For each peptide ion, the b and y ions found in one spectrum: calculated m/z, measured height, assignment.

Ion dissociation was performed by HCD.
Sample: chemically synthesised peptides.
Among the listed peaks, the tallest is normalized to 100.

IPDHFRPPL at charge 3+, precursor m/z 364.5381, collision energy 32
	132.102: 28% y1
	229.155: 25% y2
	326.207: 44% y3
	383.722: 53% y6^2
	432.230: 10% b7^2
	441.235: 28% y7^2
	480.756: 12% b8^2
	482.309: 32% y4
	489.761: 7% y8^2
	629.377: 100% y5
	766.436: 51% y6
	881.463: 45% y7

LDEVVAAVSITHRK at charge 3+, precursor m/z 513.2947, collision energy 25
	147.113: 6% y1
	229.118: 45% b2
	358.161: 19% b3
	371.222: 3% y6^2
	420.756: 2% y7^2
	440.273: 2% y3
	456.275: 7% y8^2
	457.229: 10% b4
	491.793: 35% y9^2
	541.320: 79% y4
	541.327: 79% y10^2
	556.298: 3% b5
	590.862: 35% y11^2
	627.335: 6% b6
	655.383: 100% y12^2
	712.896: 84% y13^2
	741.437: 7% y6
	911.542: 2% y8
	982.579: 3% y9

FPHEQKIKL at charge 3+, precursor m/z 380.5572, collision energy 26
	132.102: 4% y1
	187.144: 1% y3^2
	191.597: 1% b3^2
	245.128: 8% b2
	251.192: 1% y4^2
	256.119: 1% b4^2
	260.197: 13% y2
	315.221: 2% y5^2
	320.148: 1% b5^2
	373.281: 4% y3
	379.742: 1% y6^2
	382.187: 3% b3
	384.195: 1% b6^2
	448.272: 56% y7^2
	496.798: 100% y8^2
	501.376: 3% y4
	504.785: 2% b8^2
	511.230: 2% b4
	629.434: 3% y5
	639.289: 1% b5
	758.477: 9% y6
	767.383: 1% b6
	880.468: 1% b7
	895.536: 2% y7

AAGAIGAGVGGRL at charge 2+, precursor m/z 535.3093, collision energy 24
	132.102: 1% y1
	143.081: 6% b2
	200.103: 12% b3
	271.140: 53% b4
	288.203: 1% y2
	315.190: 1% y7^2
	343.701: 1% y8^2
	345.224: 4% y3
	384.224: 33% b5
	400.243: 7% y9^2
	402.246: 21% y4
	435.761: 2% y10^2
	441.246: 8% b6
	464.272: 8% y11^2
	469.762: 6% b12^2
	499.791: 3% y12^2
	501.314: 7% y5
	512.283: 9% b7
	558.336: 33% y6
	569.304: 3% b8
	629.373: 16% y7
	668.373: 6% b9
	686.394: 100% y8
	725.394: 1% b10
	782.416: 1% b11
	799.478: 31% y9
	870.516: 2% y10
	927.537: 8% y11
	998.574: 1% y12

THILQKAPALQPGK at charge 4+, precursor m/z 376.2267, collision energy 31
	147.113: 58% y1
	151.097: 12% y3^2
	204.134: 64% y2
	239.114: 73% b2
	301.187: 100% y3
	352.198: 41% b3
	396.740: 12% b7^2
	445.266: 16% b8^2
	465.282: 13% b4
	480.785: 33% b9^2
	537.327: 3% b10^2
	593.341: 17% b5
	792.473: 9% b7

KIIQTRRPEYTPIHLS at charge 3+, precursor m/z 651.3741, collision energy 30
	106.050: 1% y1
	110.071: 45% imm(H)
	219.134: 5% y2
	356.193: 5% y3
	448.793: 2% b7^2
	561.841: 1% b9^2
	684.873: 3% y11^2
	693.896: 5% b11^2
	742.423: 2% b12^2
	798.965: 100% b13^2
	855.968: 2% y14^2
	867.494: 25% b14^2

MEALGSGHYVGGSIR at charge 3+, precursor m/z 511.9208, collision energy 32
	175.119: 16% y1
	261.090: 74% b2
	288.203: 3% y2
	332.127: 38% b3
	375.235: 2% y3
	392.176: 1% b8^2
	432.257: 6% y4
	444.738: 22% y8^2
	473.249: 11% y9^2
	489.278: 59% y5
	516.765: 16% y10^2
	545.275: 86% y11^2
	588.346: 56% y6
	601.817: 52% y12^2
	637.336: 100% y13^2
	701.857: 29% y14^2
	751.410: 60% y7
	888.469: 10% y8
	945.490: 11% y9
	1032.522: 6% y10
	1089.544: 17% y11
	1202.628: 2% y12

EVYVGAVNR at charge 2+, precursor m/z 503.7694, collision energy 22
	175.119: 1% y1
	229.118: 20% b2
	289.162: 5% y2
	308.182: 4% y6^2
	388.230: 10% y3
	389.714: 14% y7^2
	392.182: 15% b3
	439.248: 1% y8^2
	459.267: 9% y4
	491.250: 4% b4
	516.289: 100% y5
	548.271: 1% b5
	615.357: 30% y6
	619.309: 1% b6
	778.421: 46% y7

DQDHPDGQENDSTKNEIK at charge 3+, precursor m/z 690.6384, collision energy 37
	147.113: 100% y1
	244.093: 73% b2
	260.197: 77% y2
	316.192: 3% y5^2
	359.120: 18% b3
	366.716: 4% y6^2
	383.144: 8% b7^2
	389.239: 9% y3
	410.232: 16% y7^2
	447.173: 9% b8^2
	467.746: 10% y8^2
	496.179: 88% b4
	503.282: 51% y4
	511.694: 4% b9^2
	524.767: 11% y9^2
	593.231: 6% b5
	626.229: 6% b11^2
	631.377: 27% y5
	681.828: 8% y12^2
	708.258: 31% b6
	732.425: 28% y6
	765.280: 33% b7
	787.868: 28% y14^2
	819.457: 45% y7
	841.338: 13% b15^2
	893.338: 83% b8
	905.859: 13% b16^2
	934.484: 26% y8
	962.401: 4% b17^2
	1022.381: 31% b9
	1048.527: 27% y9
	1136.424: 7% b10
	1177.570: 7% y10
	1251.451: 11% b11
	1362.650: 4% y12
	1439.531: 8% b13
	1477.677: 4% y13

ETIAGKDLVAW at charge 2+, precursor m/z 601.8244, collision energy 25
	205.097: 96% y1
	231.098: 17% b2
	276.134: 100% y2
	344.182: 10% b3
	375.203: 3% y3
	414.727: 1% b8^2
	415.219: 7% b4
	430.237: 1% y8^2
	464.261: 3% b9^2
	472.240: 1% b5
	486.779: 7% y9^2
	488.287: 1% y4
	499.779: 3% b10^2
	537.303: 1% y10^2
	600.335: 2% b6
	603.314: 1% y5
	715.362: 3% b7
	731.409: 3% y6
	788.430: 33% y7
	828.446: 10% b8
	859.467: 38% y8
	927.515: 32% b9
	972.551: 17% y9
	998.552: 33% b10
	1073.599: 1% y10

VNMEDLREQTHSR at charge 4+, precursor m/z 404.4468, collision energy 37
	175.119: 36% y1
	200.109: 5% y3^2
	214.119: 6% b2
	250.632: 2% y4^2
	262.151: 23% y2
	342.853: 8% y8^3
	381.195: 2% y9^3
	399.210: 18% y3
	457.234: 10% y7^2
	500.258: 14% y4
	513.776: 100% y8^2
	571.289: 33% y9^2
	628.316: 10% y5
	635.810: 27% y10^2
	701.331: 5% y11^2
	757.359: 13% y6
	758.352: 5% y12^2

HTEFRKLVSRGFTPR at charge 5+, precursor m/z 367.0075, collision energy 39
	136.589: 4% y2^2
	175.119: 100% y1
	239.114: 16% b2
	272.172: 57% y2
	336.167: 5% b5^2
	367.209: 5% y6^2
	368.156: 2% b3
	373.219: 6% y3
	400.214: 4% b6^2
	410.725: 31% y7^2
	439.602: 2% y11^3
	460.259: 13% y8^2
	488.625: 2% y12^3
	516.801: 4% y9^2
	520.288: 4% y4
	565.321: 2% y14^3
	577.309: 15% y5
	799.421: 2% b6

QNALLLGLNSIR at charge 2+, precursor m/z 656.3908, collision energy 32
	175.119: 8% y1
	243.109: 22% b2
	288.203: 2% y2
	314.146: 34% b3
	375.235: 4% y3
	386.737: 1% y7^2
	427.230: 13% b4
	443.279: 1% y8^2
	489.278: 11% y4
	540.314: 4% b5
	602.362: 10% y5
	653.398: 1% b6
	659.383: 100% y6
	710.420: 1% b7
	772.468: 93% y7
	885.552: 68% y8
	998.636: 29% y9
	1069.673: 24% y10
	1183.716: 4% y11

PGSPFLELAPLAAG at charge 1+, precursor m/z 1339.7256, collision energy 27
	242.114: 4% b3
	339.166: 2% b4
	428.250: 14% y5
	486.235: 13% b5
	499.287: 5% y6
	599.319: 21% b6
	612.372: 1% y7
	728.361: 37% b7
	741.414: 1% y8
	841.445: 42% b8
	854.498: 1% y9
	912.483: 100% b9
	1009.535: 5% b10
	1098.619: 3% y11
	1122.619: 12% b11
	1193.656: 15% b12
	1264.694: 13% b13